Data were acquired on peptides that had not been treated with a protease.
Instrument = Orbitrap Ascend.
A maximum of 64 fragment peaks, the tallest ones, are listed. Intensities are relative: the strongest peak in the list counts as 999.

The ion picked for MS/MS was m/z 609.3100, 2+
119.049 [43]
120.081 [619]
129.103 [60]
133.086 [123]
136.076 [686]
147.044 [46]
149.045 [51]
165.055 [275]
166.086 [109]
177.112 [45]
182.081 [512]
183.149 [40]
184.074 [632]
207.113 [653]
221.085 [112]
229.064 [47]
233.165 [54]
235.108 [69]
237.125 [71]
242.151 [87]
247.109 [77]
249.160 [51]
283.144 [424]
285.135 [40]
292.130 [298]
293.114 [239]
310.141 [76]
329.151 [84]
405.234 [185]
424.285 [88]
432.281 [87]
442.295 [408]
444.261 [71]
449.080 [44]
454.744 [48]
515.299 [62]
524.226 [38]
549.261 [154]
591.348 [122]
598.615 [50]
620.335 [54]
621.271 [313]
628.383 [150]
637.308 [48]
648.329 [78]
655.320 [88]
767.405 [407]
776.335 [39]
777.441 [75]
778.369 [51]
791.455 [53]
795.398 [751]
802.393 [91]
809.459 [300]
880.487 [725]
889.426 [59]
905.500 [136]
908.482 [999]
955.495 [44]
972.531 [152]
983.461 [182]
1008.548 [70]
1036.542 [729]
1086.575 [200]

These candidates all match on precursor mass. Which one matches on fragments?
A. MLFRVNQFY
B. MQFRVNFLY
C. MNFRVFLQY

Answer C: MNFRVFLQY.

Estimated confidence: 99%
Peak annotations:
120.081: immonium F
136.076: immonium Y
182.081: y1
229.064: b2-NH3
242.151: int(LQ)
292.130: y2-H2O
293.114: y2-NH3
310.141: y2
454.744: b7 2+
549.261: b4
620.335: a5
648.329: b5
767.405: a6
778.369: b6-NH3
795.398: b6
880.487: a7
908.482: b7
972.531: y7
1008.548: a8
1036.542: b8
1086.575: y8